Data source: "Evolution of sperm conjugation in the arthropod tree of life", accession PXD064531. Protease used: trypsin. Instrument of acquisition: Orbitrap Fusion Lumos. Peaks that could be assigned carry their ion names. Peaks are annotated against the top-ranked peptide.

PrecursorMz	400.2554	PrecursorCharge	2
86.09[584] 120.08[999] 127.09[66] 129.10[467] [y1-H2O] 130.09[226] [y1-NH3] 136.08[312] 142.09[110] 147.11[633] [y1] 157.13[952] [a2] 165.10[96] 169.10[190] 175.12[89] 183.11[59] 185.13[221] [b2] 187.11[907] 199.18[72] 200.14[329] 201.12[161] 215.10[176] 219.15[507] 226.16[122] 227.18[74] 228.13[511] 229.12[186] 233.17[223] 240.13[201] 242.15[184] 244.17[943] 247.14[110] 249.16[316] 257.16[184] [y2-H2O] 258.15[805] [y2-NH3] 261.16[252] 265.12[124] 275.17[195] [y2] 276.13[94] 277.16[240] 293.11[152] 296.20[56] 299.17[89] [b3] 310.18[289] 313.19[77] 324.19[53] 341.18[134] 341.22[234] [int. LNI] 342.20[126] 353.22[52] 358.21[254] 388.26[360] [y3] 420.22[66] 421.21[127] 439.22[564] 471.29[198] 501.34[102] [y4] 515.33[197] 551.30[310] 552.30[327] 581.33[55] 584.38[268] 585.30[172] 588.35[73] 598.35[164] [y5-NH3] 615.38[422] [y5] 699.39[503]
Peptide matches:
1. ALNILQK [0.99]
Modifications: none
Molecular formula: C36H66N10O10
Calculated mass: 798.4963 Da
Bond coverage: 5 of 6
Observed mass: 798.496 Da
Residues the ladder does not order: A1-L2